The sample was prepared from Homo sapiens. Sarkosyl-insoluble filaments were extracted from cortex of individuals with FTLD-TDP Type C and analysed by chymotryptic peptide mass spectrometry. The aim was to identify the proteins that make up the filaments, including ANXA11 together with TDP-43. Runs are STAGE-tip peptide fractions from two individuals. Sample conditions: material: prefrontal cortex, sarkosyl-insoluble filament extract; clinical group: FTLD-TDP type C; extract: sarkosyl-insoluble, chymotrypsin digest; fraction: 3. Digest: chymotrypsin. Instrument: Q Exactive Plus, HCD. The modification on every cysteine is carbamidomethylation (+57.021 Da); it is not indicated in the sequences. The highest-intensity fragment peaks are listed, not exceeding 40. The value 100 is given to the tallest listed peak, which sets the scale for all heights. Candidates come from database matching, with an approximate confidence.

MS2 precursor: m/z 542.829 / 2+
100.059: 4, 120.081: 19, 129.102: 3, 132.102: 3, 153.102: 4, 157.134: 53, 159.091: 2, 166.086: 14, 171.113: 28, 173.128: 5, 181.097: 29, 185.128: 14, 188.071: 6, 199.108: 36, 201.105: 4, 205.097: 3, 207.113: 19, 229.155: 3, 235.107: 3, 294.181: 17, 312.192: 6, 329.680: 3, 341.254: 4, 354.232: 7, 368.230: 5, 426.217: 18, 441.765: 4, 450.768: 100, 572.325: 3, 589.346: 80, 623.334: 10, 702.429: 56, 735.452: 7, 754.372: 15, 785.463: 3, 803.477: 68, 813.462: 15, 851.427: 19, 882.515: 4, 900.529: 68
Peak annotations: 120.08 F immonium | 157.13 a2 | 166.09 y1 | 171.11 int(GL) | 181.10 int(PT-H2O) | 185.13 b2 | 199.11 int(PT) | 294.18 int(LPT-H2O) | 312.19 int(LPT) | 441.77 y8-H2O++ | 450.77 y8++ | 572.33 y5-NH3 | 589.35 y5 | 702.43 y6 | 785.46 y7-H2O | 803.48 y7 | 882.52 y8-H2O | 900.53 y8
Assignment: ALPTLPRGLF (very high, 99%)
Modified residues: none
Calculated monoisotopic mass: 1083.6441 Da
Intensity explained: 79%
Bonds covered: 5 of 9
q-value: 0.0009
Order not fixed by the main ion series: A1-L2, P6-L9